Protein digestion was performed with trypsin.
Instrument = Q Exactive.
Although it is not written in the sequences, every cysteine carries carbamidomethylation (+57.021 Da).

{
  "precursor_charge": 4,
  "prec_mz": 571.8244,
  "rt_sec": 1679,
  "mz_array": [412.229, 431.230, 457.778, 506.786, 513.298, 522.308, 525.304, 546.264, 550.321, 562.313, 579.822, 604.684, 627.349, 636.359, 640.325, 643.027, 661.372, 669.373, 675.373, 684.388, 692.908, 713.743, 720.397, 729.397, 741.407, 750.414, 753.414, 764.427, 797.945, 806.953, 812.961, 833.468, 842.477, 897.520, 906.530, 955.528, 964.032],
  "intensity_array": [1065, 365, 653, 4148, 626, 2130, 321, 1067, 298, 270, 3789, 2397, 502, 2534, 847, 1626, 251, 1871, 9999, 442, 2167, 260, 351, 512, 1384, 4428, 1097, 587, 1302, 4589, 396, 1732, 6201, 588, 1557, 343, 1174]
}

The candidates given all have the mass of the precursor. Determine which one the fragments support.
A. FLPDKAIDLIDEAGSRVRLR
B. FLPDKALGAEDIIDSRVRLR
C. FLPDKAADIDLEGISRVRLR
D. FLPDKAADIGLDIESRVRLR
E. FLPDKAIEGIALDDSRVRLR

FLPDKAIDLIDEAGSRVRLR, choice A.

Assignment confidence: secure
Peaks accounted for: y8++ (457.78); y9++ (522.31); y10++ (579.82); y11++ (636.36); y12++ (692.91); y13++ (750.41); y14++ (806.95); y15++ (842.48); y16++ (906.53); y16+++ (604.68); y17++ (964.03); y17+++ (643.03); y18+++ (675.37); y18++++ (506.79); y8-NH3 (897.52); y9-H2O++ (513.30); y11-H2O++ (627.35); y12-NH3++ (684.39); y13-H2O++ (741.41); y14-H2O++ (797.95); y15-H2O++ (833.47); y17-NH3++ (955.53); internal PDKAI (525.30); internal PDKAID (640.33)